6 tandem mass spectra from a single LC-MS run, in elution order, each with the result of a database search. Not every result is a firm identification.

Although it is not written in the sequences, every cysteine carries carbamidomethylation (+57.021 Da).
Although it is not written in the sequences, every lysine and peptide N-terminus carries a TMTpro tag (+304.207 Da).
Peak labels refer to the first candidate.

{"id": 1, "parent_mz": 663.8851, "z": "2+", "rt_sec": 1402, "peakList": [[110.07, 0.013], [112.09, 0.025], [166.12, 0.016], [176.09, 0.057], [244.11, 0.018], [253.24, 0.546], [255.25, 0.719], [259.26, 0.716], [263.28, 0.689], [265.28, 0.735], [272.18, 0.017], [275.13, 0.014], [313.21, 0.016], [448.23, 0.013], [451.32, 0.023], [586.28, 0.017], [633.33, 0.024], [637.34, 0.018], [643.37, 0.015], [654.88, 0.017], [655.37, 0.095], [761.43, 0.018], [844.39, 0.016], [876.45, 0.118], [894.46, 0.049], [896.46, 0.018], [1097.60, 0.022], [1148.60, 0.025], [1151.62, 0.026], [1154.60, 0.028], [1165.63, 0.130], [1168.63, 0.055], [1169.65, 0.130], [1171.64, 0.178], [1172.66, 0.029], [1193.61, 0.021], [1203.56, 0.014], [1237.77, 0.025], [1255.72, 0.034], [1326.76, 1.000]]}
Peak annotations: no assignments
Match: unidentified

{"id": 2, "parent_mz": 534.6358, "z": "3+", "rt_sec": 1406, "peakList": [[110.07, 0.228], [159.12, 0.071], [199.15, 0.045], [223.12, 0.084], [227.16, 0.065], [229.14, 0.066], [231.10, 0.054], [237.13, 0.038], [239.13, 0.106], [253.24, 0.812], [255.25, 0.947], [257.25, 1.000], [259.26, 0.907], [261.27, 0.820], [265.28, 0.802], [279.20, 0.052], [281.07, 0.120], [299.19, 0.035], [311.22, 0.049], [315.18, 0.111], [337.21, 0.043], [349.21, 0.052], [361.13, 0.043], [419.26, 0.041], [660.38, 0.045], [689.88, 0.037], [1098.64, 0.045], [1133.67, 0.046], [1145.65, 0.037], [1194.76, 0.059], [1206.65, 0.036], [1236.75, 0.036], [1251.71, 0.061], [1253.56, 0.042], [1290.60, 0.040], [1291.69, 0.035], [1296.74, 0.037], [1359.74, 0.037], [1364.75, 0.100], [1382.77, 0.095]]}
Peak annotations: no assignments
Match: unassigned

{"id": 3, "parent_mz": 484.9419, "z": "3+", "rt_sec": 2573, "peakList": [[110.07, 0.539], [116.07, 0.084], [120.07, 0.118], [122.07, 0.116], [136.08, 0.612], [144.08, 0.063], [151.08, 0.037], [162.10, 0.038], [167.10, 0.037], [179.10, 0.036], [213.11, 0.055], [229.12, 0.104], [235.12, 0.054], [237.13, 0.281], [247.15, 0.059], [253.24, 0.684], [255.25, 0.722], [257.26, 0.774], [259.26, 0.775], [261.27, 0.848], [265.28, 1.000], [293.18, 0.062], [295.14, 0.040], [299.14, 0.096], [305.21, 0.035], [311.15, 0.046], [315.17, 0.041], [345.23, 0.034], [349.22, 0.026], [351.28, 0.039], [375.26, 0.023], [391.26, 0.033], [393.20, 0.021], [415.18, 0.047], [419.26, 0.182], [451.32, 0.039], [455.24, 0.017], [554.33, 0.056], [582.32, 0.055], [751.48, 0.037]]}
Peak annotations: no assignments
Match: no confident match

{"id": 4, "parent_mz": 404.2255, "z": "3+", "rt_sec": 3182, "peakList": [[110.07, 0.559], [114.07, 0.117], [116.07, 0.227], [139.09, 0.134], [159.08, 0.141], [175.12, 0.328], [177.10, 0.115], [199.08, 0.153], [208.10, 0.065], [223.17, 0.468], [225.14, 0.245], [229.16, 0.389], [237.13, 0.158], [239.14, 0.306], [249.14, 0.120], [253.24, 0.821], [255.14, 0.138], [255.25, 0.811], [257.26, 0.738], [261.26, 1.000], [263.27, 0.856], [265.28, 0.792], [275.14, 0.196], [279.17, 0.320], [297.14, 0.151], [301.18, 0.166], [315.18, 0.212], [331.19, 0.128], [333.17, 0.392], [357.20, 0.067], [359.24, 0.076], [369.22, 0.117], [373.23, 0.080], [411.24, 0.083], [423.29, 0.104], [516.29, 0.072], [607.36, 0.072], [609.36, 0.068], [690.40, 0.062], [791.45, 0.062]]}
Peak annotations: no assignments
Match: unknown

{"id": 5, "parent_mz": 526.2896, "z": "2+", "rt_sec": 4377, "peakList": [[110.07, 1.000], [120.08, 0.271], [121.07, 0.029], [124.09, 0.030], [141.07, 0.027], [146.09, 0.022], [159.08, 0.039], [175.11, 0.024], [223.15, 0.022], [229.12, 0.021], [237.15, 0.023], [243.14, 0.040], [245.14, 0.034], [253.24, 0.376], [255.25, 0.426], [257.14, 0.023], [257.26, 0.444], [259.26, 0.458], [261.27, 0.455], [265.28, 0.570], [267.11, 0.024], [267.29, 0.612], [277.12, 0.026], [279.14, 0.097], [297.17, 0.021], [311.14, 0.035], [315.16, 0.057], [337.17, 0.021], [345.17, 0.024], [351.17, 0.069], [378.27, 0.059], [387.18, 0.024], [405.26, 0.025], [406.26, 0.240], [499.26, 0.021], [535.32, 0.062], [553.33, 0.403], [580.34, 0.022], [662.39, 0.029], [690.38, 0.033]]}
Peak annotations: no assignments
Match: unidentified

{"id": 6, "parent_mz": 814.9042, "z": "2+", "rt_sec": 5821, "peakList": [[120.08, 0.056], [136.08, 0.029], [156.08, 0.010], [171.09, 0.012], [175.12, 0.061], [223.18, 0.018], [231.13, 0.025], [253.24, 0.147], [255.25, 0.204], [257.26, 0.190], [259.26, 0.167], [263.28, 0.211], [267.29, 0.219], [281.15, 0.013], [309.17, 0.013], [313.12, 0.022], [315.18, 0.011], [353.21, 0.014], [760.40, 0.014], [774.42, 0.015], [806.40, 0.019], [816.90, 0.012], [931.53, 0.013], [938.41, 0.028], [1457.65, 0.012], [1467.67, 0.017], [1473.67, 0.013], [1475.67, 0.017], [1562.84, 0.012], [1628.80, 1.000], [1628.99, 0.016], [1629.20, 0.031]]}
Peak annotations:
175.12,y1
938.41,y7
806.40,prec-17(2+)
1628.80,prec
120.08,imm F
Match: TIGDMFQNQDR
Chance of being right: 0.60
Close rivals: another sequence or form, 0.40

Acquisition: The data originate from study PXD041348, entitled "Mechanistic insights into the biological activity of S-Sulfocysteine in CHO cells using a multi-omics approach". In terms of species, the sample is from Cricetulus griseus. Experimental condition: run type: fraction series; strain: CHO-K1 GS; material: cells; extract: tryptic peptides, high pH reversed-phase fraction; fraction: fraction 2. Proteolysis: trypsin. The spectra were recorded on timsTOF Pro.